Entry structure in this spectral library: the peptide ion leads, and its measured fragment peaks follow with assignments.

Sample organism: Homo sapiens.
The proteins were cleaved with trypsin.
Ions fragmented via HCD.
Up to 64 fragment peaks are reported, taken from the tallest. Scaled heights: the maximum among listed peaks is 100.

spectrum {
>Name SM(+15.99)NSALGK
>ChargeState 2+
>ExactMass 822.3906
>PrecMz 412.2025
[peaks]
60.045,32 a1
70.066,100
72.082,6
84.045,13
84.082,52 immonium K-NH3
86.097,50 immonium L/I
87.056,13 immonium N
88.040,7
101.071,9
102.056,9
110.072,23
112.087,7
120.081,66
129.103,54 y1-H2O
130.087,25 y1-NH3
136.040,35
136.076,29
137.047,9
143.082,37
147.113,32 y1
153.066,8
154.050,100
158.093,7
171.077,38 b2-CH4SO
175.120,24
186.124,16 y2-H2O
200.038,25
202.083,17
204.135,76 y2
215.139,7
217.098,6
218.049,16
233.130,16
235.075,34 b2
235.108,8
255.146,7
273.121,27 internal NSA
285.120,7 b3-CH4SO
299.160,9
301.922,6
303.179,6
317.220,29 y3
326.184,9
328.177,10
331.210,18
336.131,9
336.688,10 y7-CH4SO++
364.124,15
368.687,9 y7++
371.198,9
371.692,17
380.205,44 p-CH4SO++
384.038,6
388.258,13 y4
403.189,15
403.685,11
460.254,18
475.291,21 y5
561.284,15
562.286,30
572.307,15 y6-NH3
589.333,63 y6
677.313,6
725.346,10
}
Match confidence: almost certain, 99%